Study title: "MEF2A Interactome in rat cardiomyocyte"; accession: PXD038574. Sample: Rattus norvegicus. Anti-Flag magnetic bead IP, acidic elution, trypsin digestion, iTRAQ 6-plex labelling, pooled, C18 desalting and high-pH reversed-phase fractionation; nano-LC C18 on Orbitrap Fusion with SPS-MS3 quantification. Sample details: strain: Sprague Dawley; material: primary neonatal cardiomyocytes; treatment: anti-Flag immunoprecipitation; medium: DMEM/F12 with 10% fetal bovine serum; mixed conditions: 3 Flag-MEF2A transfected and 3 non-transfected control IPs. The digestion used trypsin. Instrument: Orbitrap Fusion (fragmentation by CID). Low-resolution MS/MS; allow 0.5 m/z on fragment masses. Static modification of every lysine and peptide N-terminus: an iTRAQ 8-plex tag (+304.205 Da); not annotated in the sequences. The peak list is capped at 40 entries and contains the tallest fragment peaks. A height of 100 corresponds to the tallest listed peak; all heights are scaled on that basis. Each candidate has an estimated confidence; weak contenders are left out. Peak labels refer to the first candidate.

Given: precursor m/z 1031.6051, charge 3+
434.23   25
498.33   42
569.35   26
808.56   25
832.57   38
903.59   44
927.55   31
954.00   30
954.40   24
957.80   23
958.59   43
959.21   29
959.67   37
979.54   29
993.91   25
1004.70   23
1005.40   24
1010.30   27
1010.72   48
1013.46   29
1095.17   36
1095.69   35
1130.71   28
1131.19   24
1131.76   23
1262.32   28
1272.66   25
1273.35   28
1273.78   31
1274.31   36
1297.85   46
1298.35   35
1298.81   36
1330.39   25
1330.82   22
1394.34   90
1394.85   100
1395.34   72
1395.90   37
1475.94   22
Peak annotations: 498.33 [y4]; 569.35 [y5]; 1095.17 [y14++]; 1130.71 [y15++]; 1273.35 [y18++]; 434.23 [b1]; 832.57 [b5]; 903.59 [b6]; 1262.32 [b15++]; 1297.85 [b16++]; 1394.85 [b18++]
Matches:
- EITALAPSTMKIKIIAPPER with an M+1 precursor - 40%